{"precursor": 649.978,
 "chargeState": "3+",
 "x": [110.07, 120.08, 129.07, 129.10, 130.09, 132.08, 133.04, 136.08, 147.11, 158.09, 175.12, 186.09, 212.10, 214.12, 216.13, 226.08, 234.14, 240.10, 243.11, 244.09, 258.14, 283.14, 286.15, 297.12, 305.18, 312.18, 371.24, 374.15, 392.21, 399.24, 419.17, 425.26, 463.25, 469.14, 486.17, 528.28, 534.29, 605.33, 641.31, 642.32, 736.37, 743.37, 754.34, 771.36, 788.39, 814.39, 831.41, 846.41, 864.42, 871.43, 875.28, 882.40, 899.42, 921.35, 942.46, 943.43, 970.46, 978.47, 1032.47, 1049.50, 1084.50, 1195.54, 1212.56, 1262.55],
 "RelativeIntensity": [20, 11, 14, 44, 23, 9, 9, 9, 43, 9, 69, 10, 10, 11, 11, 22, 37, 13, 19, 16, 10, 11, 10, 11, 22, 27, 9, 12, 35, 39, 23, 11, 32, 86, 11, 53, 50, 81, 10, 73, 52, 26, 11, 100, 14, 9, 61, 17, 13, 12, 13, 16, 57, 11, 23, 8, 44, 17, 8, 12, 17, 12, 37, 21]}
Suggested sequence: RELENEQANQMAAASASK
Conf.: 99%
Modifications: none
Cleavages seen: 16 of 17
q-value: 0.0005
Observed mass: 1946.912 Da
Order not fixed by the main ion series: R1-E2
What each peak is: y1-H2O+ = 129.10, y1-NH3+ = 130.09, y1+ = 147.11, int. AN-CO = 158.09, int. AN = 186.09, int. AAA = 214.12, y2-H2O+ = 216.13, int. EN-H2O = 226.08, y2+ = 234.14, int. NQ = 243.11, int. EN = 244.09, b2+ = 286.15, y3+ = 305.18, a3+ = 371.24, int. NQM = 374.15, y4+ = 392.21, b3+ = 399.24, y5+ = 463.25, b4+ = 528.28, y6+ = 534.29, y7+ = 605.33, b5+ = 642.32, y8+ = 736.37, a6+ = 743.37, b6-NH3+ = 754.34, b6+ = 771.36, y9-H2O+ = 846.41, y9+ = 864.42, a7+ = 871.43, b7-NH3+ = 882.40, b7+ = 899.42, a8+ = 942.46, b8+ = 970.46, y10+ = 978.47, y11-NH3+ = 1032.47, y11+ = 1049.50, b9+ = 1084.50, b10-NH3+ = 1195.54, b10+ = 1212.56

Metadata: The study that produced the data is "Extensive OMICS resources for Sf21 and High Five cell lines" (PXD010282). Organisms in this study: Spodoptera frugiperda and Trichoplusia ni. Conditions of this sample: strain: Sf21; material: cells; extract: tryptic peptides, high pH reversed-phase prefractionated; method: MaxQuant Andromeda peak list, HCD FTMS. Protease for the digest: trypsin. Fragments with a clear isotope pattern were recalculated as singly charged ions.